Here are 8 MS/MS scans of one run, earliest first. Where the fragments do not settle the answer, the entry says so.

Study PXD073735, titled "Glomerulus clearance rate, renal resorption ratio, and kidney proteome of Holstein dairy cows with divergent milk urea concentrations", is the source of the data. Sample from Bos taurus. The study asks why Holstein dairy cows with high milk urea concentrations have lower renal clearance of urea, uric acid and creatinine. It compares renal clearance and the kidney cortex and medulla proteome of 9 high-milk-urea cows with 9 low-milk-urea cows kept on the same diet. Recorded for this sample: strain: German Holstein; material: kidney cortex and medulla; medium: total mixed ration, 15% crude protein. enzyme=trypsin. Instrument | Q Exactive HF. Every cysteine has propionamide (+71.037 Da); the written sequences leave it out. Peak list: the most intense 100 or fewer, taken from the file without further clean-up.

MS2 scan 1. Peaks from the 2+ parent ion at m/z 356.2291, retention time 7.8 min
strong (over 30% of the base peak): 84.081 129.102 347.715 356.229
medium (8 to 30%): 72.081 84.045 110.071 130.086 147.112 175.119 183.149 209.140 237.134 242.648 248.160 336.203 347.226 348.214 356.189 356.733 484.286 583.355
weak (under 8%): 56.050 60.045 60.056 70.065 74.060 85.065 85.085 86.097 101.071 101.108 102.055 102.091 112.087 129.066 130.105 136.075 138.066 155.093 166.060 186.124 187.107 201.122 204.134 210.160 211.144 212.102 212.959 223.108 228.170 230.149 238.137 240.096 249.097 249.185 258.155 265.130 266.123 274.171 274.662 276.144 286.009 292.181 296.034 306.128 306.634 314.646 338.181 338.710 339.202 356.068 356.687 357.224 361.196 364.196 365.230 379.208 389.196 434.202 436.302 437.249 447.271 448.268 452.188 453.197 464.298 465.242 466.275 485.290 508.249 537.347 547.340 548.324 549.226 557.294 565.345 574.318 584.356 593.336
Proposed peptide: KGPPGKK (0.60); else PGKPKGK (0.30)
Assignments (first sequence): 70.065: Imm-P | 84.081: Imm-K-NH3 | 85.085: Imm-K-NH3 13C | 101.108: a1 | 129.102: y1-H2O | 130.086: y1-NH3 | 130.105: y1-H2O 13C | 147.112: y1 | 186.124: b2 | 274.171: b6-H2O^2 | 274.662: b6-NH3^2 | 292.181: y6^2 | 347.226: precursor-H2O^2 | 347.715: precursor-NH3^2 | 348.214: precursor-NH3^2 13C | 356.229: precursor^2 | 356.733: precursor^2 13C | 437.249: b5 | 537.347: a6 | 547.340: b6-H2O | 565.345: b6 | 583.355: y6 | 584.356: y6 13C

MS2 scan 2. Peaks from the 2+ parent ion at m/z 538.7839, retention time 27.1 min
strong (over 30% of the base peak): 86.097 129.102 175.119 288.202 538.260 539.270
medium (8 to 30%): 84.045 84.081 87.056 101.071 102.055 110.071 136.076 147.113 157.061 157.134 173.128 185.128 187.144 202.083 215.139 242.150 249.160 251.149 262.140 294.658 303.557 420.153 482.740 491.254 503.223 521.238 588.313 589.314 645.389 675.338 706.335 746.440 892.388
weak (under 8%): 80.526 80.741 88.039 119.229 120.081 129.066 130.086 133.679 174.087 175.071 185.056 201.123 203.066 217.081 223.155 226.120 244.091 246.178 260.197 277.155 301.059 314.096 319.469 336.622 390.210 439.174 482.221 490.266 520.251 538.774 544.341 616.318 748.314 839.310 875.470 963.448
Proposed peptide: SNETTANLVK (0.99)
Calculated monoisotopic mass: 1075.5510 Da | Backbone bonds with an ion: 6 of 9 | From protein: tRNA (guanine(27)-N(2))-dimethyltransferase (TRMT1L, A5D7S3)
Assignments: 84.045: Imm-E-H2O | 84.081: Imm-K-NH3 | 86.097: Imm-L/I | 87.056: Imm-N | 102.055: Imm-E | 129.102: y1-H2O | 130.086: y1-NH3 | 147.113: y1 | 174.087: a2 | 185.056: b2-NH3 | 202.083: b2 | 246.178: y2 | 314.096: b3-NH3 | 544.341: y5 | 645.389: y6 | 746.440: y7 | 875.470: y8

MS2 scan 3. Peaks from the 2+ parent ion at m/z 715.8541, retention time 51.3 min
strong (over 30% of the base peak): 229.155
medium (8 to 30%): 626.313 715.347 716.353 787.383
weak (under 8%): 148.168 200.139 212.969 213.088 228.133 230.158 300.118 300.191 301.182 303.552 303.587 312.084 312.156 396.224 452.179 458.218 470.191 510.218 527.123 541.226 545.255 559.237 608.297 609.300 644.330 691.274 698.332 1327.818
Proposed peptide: QVTESVPDSSTAPL (0.90)
Calculated monoisotopic mass: 1429.6937 Da | Backbone bonds with an ion: 6 of 13 | From protein: Protein CutA (CUTA, P69678)
Assignments: 200.139: a2 | 213.088: internal-PD | 228.133: b2 | 229.155: y2 | 230.158: y2 13C | 300.118: internal-PDS | 300.191: y3 | 301.182: a3 | 312.156: b3-NH3 | 458.218: b4 | 545.255: b5 | 559.237: internal-PDSSTA | 626.313: b6-H2O | 644.330: b6 | 787.383: y8

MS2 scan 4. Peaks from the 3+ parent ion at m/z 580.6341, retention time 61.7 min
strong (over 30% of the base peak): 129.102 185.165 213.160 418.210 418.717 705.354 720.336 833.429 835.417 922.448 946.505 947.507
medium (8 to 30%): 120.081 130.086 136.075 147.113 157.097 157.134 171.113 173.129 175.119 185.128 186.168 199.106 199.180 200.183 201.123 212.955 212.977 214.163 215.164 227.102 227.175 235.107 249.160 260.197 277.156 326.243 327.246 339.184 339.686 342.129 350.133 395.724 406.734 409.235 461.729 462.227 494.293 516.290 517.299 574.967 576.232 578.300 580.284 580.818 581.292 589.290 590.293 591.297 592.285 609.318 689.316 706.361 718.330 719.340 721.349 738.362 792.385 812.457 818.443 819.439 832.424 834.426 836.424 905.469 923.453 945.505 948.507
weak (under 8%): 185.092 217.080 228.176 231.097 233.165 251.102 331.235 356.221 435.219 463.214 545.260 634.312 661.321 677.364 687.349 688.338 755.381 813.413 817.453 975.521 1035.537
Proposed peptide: LGGKDYALSPEDYALK (0.99)
Calculated monoisotopic mass: 1738.8778 Da | Backbone bonds with an ion: 12 of 15 | From protein: Cathepsin D (CTSD, P80209)
Assignments: 129.102: y1-H2O | 130.086: y1-NH3 | 136.075: Imm-Y | 147.113: y1 | 171.113: b2 | 260.197: y2 | 331.235: y3 | 342.129: internal-PED | 350.133: internal-DYA | 356.221: b4 | 418.210: y7^2 | 435.219: internal-YALS | 461.729: y8^2 | 462.227: y8^2 13C | 463.214: internal-DYAL | 494.293: y4 | 574.967: precursor-NH3^3 | 576.232: internal-PEDYA | 592.285: y5-NH3 | 609.318: y5 | 634.312: b6 | 677.364: a7 | 687.349: b7-H2O | 688.338: b7-NH3 | 689.316: internal-PEDYAL | 705.354: b7 | 706.361: b7 13C | 721.349: y6-NH3 | 738.362: y6 | 818.443: b8 | 819.439: b8 13C | 835.417: y7 | 836.424: y7 13C | 905.469: b9 | 922.448: y8 | 923.453: y8 13C | 1035.537: y9

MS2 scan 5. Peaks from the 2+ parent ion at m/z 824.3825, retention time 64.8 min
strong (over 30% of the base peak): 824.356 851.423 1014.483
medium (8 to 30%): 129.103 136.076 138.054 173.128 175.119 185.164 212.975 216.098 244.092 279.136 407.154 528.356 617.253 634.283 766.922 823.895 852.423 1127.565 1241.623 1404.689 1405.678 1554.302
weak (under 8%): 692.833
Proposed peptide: NEYNLYPELSSYR (0.99)
Calculated monoisotopic mass: 1646.7577 Da | Backbone bonds with an ion: 6 of 12 | From protein: SH3 domain-containing YSC84-like protein 1 (SH3YL1, Q3SZ01)
Assignments: 136.076: Imm-Y | 175.119: y1 | 216.098: a2 | 244.092: b2 | 407.154: b3 | 617.253: b5-NH3 | 634.283: b5 | 851.423: y7 | 852.423: y7 13C | 1014.483: y8 | 1127.565: y9 | 1241.623: y10 | 1404.689: y11

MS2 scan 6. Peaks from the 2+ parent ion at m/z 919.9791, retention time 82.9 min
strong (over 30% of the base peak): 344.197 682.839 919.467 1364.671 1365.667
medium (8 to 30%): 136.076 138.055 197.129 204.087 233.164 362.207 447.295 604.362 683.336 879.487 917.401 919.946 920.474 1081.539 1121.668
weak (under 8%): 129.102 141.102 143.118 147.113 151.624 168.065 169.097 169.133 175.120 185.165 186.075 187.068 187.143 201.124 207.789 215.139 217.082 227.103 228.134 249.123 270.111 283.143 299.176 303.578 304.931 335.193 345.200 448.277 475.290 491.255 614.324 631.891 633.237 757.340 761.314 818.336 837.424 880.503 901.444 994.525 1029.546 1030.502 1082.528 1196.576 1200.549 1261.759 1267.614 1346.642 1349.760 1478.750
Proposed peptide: ITFIPADSDFQGVLSTK (0.99)
Calculated monoisotopic mass: 1837.9462 Da | Backbone bonds with an ion: 12 of 16 | From protein: Barttin CLCNK type accessory subunit beta (BSND, A0ABI0P5Y7)
Assignments: 129.102: y1-H2O | 141.102: internal-PA-CO | 147.113: y1 | 169.097: internal-PA | 187.143: a2 | 197.129: b2-H2O | 201.124: internal-LS | 215.139: b2 | 249.123: internal-TF | 335.193: y3 | 344.197: b3-H2O | 345.200: b3-H2O 13C | 362.207: b3 | 447.295: a4 | 448.277: y4 | 475.290: b4 | 604.362: y6 | 682.839: y13^2 | 683.336: y13^2 13C | 879.487: y8 | 994.525: y9 | 1081.539: y10 | 1196.576: y11 | 1267.614: y12 | 1346.642: y13-H2O | 1364.671: y13 | 1365.667: y13 13C

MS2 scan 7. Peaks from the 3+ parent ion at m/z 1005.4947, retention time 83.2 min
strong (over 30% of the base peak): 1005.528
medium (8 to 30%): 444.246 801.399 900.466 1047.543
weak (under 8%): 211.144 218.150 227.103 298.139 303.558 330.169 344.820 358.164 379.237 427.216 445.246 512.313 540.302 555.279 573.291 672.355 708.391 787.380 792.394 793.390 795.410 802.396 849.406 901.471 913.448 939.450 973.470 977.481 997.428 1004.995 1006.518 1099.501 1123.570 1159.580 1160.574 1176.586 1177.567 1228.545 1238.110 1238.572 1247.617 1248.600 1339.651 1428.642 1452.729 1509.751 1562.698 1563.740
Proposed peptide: SLEPLPASGPDFGALGEEAEFVEVEPEAK (0.90)
Calculated monoisotopic mass: 3013.4444 Da | Backbone bonds with an ion: 17 of 28 | From protein: Sorting and assembly machinery component 50 homolog (SAMM50, Q2HJ55)
Assignments: 211.144: internal-PL | 218.150: y2 | 227.103: internal-EP | 298.139: internal-PEA | 330.169: b3 | 379.237: internal-PLPA | 427.216: b4 | 444.246: y4 | 445.246: y4 13C | 540.302: b5 | 555.279: y5-H2O | 573.291: y5 | 672.355: y6 | 708.391: b7 | 795.410: b8 | 801.399: y7 | 802.396: y7 13C | 900.466: y8 | 901.471: y8 13C | 1047.543: y9 | 1176.586: y10 | 1247.617: y11 | 1339.651: b14 | 1452.729: b15 | 1509.751: b16 | 1562.698: y14

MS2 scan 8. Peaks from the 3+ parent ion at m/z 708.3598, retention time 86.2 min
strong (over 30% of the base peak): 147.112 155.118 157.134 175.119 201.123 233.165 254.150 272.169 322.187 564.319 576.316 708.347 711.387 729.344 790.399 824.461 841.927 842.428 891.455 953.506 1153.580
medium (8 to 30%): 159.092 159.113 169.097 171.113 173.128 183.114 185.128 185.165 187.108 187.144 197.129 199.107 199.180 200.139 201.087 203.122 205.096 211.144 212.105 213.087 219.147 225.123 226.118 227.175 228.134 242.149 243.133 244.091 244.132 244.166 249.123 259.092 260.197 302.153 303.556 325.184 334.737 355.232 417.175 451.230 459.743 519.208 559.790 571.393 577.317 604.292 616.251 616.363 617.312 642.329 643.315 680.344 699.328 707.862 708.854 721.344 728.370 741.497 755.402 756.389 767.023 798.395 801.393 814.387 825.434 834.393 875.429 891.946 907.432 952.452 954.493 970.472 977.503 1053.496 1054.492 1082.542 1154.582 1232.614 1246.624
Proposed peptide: DKEQDLLQAEELFLEFR (0.99)
Calculated monoisotopic mass: 2122.0582 Da | Backbone bonds with an ion: 13 of 16 | From protein: Cytochrome P450 family 8 subfamily B member 1 (A0AAA9S6M8)
Assignments: 175.119: y1 | 226.118: y3^2 | 244.132: b2 | 322.187: y2 | 355.232: internal-LLQ | 451.230: y3 | 564.319: y4 | 616.251: b5 | 711.387: y5 | 729.344: b6 | 824.461: y6 | 842.428: b7 | 953.506: y7 | 970.472: b8 | 1082.542: y8 | 1153.580: y9 | 1154.582: y9 13C